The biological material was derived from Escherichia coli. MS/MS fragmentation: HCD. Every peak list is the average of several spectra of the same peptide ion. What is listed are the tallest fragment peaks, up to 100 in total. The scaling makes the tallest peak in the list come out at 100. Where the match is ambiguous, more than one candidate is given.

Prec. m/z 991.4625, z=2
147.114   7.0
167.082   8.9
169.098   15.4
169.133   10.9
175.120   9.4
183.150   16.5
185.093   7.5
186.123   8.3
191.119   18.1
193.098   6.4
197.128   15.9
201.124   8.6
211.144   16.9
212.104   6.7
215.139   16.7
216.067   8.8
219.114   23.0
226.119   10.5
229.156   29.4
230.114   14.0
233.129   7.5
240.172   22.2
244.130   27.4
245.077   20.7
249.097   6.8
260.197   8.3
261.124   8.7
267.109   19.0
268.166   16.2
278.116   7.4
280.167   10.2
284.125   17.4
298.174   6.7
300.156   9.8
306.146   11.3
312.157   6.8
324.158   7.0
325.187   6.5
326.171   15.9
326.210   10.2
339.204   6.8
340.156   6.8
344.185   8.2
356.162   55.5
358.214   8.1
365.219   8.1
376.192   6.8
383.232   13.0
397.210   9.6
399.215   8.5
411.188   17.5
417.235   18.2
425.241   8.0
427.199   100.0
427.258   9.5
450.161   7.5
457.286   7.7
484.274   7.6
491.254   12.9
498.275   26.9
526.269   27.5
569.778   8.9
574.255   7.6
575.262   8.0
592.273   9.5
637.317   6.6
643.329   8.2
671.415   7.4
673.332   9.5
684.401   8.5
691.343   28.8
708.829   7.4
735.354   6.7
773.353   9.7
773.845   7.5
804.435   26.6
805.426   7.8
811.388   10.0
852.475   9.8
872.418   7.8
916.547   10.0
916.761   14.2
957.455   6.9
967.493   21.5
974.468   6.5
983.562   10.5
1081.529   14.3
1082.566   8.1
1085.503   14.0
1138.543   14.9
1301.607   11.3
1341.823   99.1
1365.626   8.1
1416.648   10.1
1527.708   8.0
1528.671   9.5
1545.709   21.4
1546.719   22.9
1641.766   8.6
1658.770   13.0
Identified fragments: 324.158 is y3 +FAS; 267.109 is b2 +EH; 592.273 is b5 +PDL; 691.343 is b6 +V; 804.435 is b7 +L; 967.493 is b8 +Y; 1081.529 is b9 +N; 1138.543 is b10 +G; 569.778 is b10^2; 1301.607 is b11 +Y; 1416.648 is b12 +D; 708.829 is b12^2; 1545.709 is b13 +E; 773.353 is b13^2; 1658.770 is b14 +I; 306.146 is y3-H2O; 249.097 is b2-H2O; 574.255 is b5-H2O; 673.332 is b6-H2O; 1527.708 is b13-H2O; 1528.671 is b13-NH3; 1641.766 is b14-NH3; 326.171 is int PDL; 425.241 is int PDLV; 450.161 is int NGYD; 773.845 is b13^2 M+1; 805.426 is b7 M+1; 1546.719 is b13 M+1
Proposed peptide: EHPDLVLYNGYDEIFAS (confident)
Bond coverage: 11 of 16; Source protein: N-acetylneuraminate lyase (nanA, P0A6L4); Residues: 180-196; Organism: Escherichia coli; Order not shown by the fragments: E1-H2, P3-L5, F15-S17